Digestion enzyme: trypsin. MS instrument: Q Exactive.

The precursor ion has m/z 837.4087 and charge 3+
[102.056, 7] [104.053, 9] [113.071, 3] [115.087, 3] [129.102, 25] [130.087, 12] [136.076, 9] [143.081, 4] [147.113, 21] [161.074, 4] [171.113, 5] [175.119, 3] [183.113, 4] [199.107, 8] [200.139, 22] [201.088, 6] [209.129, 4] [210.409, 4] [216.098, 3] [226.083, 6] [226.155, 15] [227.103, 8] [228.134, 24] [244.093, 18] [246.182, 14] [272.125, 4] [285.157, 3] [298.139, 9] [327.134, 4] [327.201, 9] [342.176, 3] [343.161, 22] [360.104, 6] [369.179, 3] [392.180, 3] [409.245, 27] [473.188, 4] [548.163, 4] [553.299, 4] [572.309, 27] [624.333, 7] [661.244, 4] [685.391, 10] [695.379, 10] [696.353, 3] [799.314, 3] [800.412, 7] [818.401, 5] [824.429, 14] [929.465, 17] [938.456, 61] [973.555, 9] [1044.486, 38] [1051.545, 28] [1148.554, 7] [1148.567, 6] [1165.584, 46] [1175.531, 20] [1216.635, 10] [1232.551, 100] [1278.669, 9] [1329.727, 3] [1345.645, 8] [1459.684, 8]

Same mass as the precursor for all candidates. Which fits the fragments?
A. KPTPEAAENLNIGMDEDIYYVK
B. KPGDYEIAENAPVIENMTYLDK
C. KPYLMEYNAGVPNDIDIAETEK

Answer: A, KPTPEAAENLNIGMDEDIYYVK.

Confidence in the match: very high, 99%
Ion assignments:
102.056 imm. E
104.053 imm. M
115.087 int. AA-CO
129.102 y1-H2O
130.087 y1-NH3
136.076 imm. Y
143.081 int. AA
147.113 y1
171.113 int. IG
199.107 int. PT
200.139 int. NL-CO
201.088 int. EA
209.129 b2-NH3
216.098 int. EN-CO
226.083 int. EN-H2O
226.155 b2
227.103 int. PE
228.134 int. NL
244.093 int. EN
246.182 y2
272.125 int. EAA
285.157 int. NIG
298.139 int. PEA
327.134 int. YY
327.201 b3
342.176 int. NLN
360.104 int. DED
369.179 int. PEAA
392.180 int. DIY
409.245 y3
473.188 int. DEDI
553.299 b5
572.309 y4
624.333 b6
685.391 y5
695.379 b7
800.412 y6
929.465 y7
938.456 b9
1044.486 y8
1051.545 b10
1148.554 b11-NH3
1165.584 b11
1175.531 y9
1232.551 y10
1278.669 b12
1345.645 y11
1459.684 y12